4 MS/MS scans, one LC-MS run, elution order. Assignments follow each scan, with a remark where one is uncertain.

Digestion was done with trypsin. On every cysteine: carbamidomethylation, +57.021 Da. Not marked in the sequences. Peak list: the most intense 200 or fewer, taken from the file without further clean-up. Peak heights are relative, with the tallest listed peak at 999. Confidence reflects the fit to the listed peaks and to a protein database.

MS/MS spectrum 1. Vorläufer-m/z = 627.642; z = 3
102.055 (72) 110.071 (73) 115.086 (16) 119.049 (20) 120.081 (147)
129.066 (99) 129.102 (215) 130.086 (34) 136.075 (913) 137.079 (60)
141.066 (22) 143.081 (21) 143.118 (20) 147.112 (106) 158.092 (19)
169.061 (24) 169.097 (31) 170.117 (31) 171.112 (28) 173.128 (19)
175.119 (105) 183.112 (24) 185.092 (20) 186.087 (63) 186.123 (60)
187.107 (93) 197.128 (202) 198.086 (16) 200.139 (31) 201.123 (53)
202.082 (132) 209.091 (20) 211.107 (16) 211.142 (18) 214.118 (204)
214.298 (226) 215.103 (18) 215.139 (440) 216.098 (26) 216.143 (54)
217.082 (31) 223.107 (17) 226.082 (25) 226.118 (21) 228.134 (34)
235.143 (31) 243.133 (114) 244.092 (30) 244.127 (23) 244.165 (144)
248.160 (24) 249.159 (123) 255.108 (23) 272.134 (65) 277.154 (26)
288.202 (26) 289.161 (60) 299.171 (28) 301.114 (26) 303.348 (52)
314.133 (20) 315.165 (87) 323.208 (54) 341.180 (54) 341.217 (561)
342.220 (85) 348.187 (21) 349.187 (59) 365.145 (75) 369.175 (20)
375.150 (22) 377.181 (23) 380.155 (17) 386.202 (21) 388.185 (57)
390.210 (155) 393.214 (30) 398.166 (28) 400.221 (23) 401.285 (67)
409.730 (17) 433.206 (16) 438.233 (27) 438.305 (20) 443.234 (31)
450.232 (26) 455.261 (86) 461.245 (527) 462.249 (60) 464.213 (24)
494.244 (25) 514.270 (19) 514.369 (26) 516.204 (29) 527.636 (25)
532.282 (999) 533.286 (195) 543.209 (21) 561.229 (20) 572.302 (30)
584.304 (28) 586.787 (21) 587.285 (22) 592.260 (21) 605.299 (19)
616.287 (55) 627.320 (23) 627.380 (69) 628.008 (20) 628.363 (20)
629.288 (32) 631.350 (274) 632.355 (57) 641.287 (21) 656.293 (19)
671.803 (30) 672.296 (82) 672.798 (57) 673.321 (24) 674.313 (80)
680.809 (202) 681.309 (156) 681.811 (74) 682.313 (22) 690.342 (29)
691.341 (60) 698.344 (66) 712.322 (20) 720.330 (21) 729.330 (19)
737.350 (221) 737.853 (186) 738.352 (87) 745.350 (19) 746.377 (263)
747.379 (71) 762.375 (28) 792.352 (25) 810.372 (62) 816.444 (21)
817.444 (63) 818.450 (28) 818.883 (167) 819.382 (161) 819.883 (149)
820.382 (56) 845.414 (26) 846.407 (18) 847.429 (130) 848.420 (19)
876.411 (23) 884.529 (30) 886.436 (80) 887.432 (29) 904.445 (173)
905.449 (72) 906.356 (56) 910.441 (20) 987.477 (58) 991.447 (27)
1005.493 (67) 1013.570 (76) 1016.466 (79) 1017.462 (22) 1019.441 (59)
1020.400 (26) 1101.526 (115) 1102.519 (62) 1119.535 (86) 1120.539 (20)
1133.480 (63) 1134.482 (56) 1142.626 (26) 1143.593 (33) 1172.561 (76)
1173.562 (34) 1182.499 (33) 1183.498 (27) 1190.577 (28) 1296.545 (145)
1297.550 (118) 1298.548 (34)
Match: EIYIERDDFNENPPK isolated at M+2 90%
Matched peaks:
| m/z | ion |
|---|---|
| 147.112 | y1 |
| 244.165 | y2 |
| 341.217 | y3 |
| 171.112 | y3 2+ |
| 455.261 | y4 |
| 228.134 | y4 2+ |
| 584.304 | y5 |
| 698.344 | y6 |
| 845.414 | y7 |
| 616.287 | y10 2+ |
| 680.809 | y11 2+ |
| 737.350 | y12 2+ |
| 818.883 | y13 2+ |
| 243.133 | b2 |
| 129.102 | y1-H2O |
| 130.086 | y1-NH3 |
| 323.208 | y3-H2O |
| 438.233 | y4-NH3 |
| 671.803 | y11-H2O 2+ |
| 672.296 | y11-NH3 2+ |
| 810.372 | y13-NH3 2+ |
| 388.185 | b3-H2O |
| 1016.466 | b8-H2O |
| 102.055 | a1 |
| 215.139 | a2 |
| 516.204 | internal ERDD |
| 120.081 | Imm-F |
| 136.075 | Imm-Y |
| 137.079 | Imm-Y M+1 |
| 216.143 | a2 M+1 |
| 342.220 | y3 M+1 |
| 672.798 | y11-NH3 2+ M+1 |
| 681.309 | y11 2+ M+1 |
| 681.811 | y11 2+ M+2 |
| 682.313 | y11 2+ M+3 |
| 737.853 | y12 2+ M+1 |
| 738.352 | y12 2+ M+2 |
| 819.382 | y13 2+ M+1 |
| 819.883 | y13 2+ M+2 |
| 820.382 | y13 2+ M+3 |
| 1017.462 | b8-H2O M+1 |

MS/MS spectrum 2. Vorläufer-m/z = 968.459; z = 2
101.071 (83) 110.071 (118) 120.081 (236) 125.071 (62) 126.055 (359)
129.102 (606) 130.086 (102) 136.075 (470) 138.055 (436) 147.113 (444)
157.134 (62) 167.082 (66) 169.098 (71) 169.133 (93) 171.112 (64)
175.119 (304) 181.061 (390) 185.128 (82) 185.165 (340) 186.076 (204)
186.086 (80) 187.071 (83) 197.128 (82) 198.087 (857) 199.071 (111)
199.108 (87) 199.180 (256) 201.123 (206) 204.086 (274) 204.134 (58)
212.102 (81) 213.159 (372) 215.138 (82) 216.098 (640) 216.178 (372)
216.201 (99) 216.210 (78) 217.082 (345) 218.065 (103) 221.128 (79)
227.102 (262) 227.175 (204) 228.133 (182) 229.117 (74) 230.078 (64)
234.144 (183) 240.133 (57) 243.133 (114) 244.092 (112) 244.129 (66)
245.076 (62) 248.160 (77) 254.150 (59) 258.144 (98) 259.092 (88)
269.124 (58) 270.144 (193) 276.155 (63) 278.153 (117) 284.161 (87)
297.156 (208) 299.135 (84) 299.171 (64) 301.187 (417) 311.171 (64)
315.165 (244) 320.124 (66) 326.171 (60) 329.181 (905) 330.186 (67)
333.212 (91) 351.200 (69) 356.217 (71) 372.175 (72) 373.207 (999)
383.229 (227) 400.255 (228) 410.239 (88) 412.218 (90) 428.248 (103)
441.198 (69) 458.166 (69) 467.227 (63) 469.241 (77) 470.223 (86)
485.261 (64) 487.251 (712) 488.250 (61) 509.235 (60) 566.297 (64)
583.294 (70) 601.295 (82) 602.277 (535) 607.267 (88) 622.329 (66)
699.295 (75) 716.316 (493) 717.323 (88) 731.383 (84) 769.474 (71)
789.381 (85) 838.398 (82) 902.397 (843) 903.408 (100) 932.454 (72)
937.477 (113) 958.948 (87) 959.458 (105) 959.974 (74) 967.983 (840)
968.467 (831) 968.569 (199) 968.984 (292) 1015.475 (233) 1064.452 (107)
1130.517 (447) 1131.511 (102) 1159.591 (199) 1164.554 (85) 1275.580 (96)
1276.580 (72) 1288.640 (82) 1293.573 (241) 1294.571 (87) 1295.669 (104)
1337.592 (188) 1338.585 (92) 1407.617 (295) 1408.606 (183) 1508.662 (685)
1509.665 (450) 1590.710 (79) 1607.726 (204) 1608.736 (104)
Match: GSALVTNYDIWNN[Deamidated]NPEK 95%
Matched peaks:
| m/z | ion |
|---|---|
| 147.113 | y1 |
| 276.155 | y2 |
| 373.207 | y3 |
| 487.251 | y4 |
| 602.277 | y5 |
| 716.316 | y6 |
| 902.397 | y7 |
| 1015.475 | y8 |
| 1130.517 | y9 |
| 1293.573 | y10 |
| 1407.617 | y11 |
| 1508.662 | y12 |
| 1607.726 | y13 |
| 216.098 | b3 |
| 329.181 | b4 |
| 428.248 | b5 |
| 129.102 | y1-H2O |
| 130.086 | y1-NH3 |
| 258.144 | y2-H2O |
| 469.241 | y4-H2O |
| 470.223 | y4-NH3 |
| 699.295 | y6-NH3 |
| 1590.710 | y13-NH3 |
| 198.087 | b3-H2O |
| 311.171 | b4-H2O |
| 410.239 | b5-H2O |
| 789.381 | b8-NH3 |
| 301.187 | a4 |
| 400.255 | a5 |
| 157.134 | internal AL-CO |
| 185.128 | internal AL |
| 185.165 | internal LV-CO |
| 199.108 | internal PE-CO |
| 201.123 | internal VT |
| 212.102 | internal NP |
| 213.159 | internal LV |
| 227.102 | internal PE |
| 229.117 | internal DI |
| 230.078 | internal NN[Deamidated] |
| 297.156 | internal VTN-H2O |
| 315.165 | internal VTN |
| 136.075 | Imm-Y |
| 330.186 | b4 M+1 |
| 488.250 | y4 M+1 |
| 717.323 | y6 M+1 |
| 903.408 | y7 M+1 |
| 1131.511 | y9 M+1 |
| 1294.571 | y10 M+1 |
| 1509.665 | y12 M+1 |
| 1608.736 | y13 M+1 |

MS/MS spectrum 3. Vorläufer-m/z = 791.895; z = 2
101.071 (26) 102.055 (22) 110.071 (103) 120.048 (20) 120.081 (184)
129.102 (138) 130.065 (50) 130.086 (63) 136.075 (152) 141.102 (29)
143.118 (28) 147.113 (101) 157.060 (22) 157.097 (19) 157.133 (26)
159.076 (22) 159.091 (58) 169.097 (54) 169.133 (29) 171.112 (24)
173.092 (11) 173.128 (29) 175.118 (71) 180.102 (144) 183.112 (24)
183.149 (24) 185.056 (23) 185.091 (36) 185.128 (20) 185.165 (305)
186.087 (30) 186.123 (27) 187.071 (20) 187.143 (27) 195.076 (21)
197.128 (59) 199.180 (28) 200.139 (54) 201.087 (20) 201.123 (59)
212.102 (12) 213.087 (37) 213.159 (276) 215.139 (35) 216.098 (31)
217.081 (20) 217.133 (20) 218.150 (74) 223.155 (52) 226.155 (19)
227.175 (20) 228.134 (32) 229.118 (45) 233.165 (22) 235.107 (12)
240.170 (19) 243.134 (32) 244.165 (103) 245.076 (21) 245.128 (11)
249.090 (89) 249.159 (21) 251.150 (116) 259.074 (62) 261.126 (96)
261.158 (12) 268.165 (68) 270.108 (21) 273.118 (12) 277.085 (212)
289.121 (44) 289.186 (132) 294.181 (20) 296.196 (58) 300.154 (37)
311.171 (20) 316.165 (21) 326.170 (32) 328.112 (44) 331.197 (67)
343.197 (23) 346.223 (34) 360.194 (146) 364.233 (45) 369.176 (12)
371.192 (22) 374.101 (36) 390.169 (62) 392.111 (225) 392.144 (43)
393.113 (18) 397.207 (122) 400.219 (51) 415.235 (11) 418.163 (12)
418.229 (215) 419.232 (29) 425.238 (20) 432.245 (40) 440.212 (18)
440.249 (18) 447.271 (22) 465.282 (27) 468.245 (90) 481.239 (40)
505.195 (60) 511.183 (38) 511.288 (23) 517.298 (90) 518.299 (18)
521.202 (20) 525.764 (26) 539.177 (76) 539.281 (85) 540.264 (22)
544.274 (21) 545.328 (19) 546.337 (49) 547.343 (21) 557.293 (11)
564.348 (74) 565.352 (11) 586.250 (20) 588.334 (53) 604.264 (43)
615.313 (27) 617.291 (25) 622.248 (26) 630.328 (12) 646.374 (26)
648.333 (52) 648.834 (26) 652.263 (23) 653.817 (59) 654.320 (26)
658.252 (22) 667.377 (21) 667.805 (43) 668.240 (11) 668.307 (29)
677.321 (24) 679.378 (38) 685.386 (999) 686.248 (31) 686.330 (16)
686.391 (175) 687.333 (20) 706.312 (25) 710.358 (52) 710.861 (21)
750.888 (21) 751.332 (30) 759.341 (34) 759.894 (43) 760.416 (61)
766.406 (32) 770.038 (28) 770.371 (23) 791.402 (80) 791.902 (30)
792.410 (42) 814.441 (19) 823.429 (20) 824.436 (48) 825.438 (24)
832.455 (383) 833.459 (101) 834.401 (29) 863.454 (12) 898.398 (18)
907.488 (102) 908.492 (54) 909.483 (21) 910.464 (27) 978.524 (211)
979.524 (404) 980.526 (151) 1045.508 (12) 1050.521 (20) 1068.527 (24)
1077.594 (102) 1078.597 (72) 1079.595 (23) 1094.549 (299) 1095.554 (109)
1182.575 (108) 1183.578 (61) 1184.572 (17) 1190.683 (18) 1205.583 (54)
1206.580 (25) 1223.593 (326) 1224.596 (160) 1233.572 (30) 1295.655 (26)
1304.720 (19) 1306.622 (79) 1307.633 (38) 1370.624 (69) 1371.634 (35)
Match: unidentified

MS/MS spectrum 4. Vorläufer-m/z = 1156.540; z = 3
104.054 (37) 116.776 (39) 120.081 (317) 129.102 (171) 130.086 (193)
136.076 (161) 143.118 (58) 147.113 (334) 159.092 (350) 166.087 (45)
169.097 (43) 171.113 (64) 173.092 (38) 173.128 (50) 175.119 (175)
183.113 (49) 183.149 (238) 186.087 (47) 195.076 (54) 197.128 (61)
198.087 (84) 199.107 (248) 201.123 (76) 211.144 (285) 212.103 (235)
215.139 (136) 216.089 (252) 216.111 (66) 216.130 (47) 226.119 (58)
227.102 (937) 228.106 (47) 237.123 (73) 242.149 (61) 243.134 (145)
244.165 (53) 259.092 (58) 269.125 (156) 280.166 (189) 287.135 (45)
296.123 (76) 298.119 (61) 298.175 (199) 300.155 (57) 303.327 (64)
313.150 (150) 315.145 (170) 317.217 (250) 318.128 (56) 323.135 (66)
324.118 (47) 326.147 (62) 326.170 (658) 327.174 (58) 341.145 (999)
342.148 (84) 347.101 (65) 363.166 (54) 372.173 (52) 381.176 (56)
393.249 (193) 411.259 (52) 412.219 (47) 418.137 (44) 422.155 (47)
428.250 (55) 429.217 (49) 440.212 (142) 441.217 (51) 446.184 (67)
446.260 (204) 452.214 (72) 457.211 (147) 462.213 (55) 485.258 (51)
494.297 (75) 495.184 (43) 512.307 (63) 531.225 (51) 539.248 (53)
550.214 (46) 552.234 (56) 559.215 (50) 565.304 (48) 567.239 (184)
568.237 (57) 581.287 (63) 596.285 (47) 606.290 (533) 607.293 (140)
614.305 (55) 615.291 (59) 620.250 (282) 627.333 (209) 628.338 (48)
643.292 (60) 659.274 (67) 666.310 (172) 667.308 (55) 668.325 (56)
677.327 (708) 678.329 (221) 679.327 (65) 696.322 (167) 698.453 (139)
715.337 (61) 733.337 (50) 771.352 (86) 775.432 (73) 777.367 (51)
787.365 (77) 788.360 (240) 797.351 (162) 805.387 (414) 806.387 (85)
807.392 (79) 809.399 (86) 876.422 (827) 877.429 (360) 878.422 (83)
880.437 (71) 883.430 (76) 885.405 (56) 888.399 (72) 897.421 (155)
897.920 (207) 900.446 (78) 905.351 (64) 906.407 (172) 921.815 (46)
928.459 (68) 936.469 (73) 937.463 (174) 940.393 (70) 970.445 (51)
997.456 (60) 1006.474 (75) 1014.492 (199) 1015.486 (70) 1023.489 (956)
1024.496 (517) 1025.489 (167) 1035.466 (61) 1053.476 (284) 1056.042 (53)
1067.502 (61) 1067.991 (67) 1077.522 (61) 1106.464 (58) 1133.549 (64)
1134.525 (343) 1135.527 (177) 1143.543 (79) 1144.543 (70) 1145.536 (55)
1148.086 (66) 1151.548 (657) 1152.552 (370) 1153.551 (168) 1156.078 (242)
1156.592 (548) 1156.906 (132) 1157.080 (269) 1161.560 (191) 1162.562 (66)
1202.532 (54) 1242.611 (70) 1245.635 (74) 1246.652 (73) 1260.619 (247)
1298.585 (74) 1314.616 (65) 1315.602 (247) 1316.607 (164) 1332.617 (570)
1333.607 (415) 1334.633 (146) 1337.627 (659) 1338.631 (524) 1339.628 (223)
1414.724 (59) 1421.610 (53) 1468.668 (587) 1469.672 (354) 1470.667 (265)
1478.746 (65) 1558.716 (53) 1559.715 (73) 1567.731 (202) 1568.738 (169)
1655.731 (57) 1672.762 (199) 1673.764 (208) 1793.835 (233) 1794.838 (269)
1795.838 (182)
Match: PLSITDCLNYGNPENPEVMWQFAQGCEGIK 90%
Matched peaks:
| m/z | ion |
|---|---|
| 147.113 | y1 |
| 317.217 | y3 |
| 446.260 | y4 |
| 606.290 | y5 |
| 777.367 | y13 2+ |
| 211.144 | b2 |
| 298.175 | b3 |
| 411.259 | b4 |
| 512.307 | b5 |
| 627.333 | b6 |
| 787.365 | b7 |
| 900.446 | b8 |
| 1014.492 | b9 |
| 129.102 | y1-H2O |
| 130.086 | y1-NH3 |
| 428.250 | y4-H2O |
| 280.166 | b3-H2O |
| 393.249 | b4-H2O |
| 494.297 | b5-H2O |
| 997.456 | b9-NH3 |
| 183.149 | a2 |
| 269.125 | internal GNP |
| 300.155 | internal EGI |
| 323.135 | internal NPE-H2O |
| 326.170 | internal PEV |
| 341.145 | internal NPE |
| 347.101 | internal GCE |
| 440.212 | internal NPEV |
| 446.184 | internal MWQ |
| 457.211 | internal PEVM |
| 462.213 | internal WQF |
| 567.239 | internal PENPE |
| 643.292 | internal PEVMW |
| 666.310 | internal PENPEV |
| 771.352 | internal PEVMWQ |
| 104.054 | Imm-M |
| 120.081 | Imm-F |
| 136.076 | Imm-Y |
| 159.092 | Imm-W |
| 327.174 | internal PEV M+1 |
| 342.148 | internal NPE M+1 |
| 441.217 | internal NPEV M+1 |
| 568.237 | internal PENPE M+1 |
| 607.293 | y5 M+1 |
| 628.338 | b6 M+1 |
| 667.308 | internal PENPEV M+1 |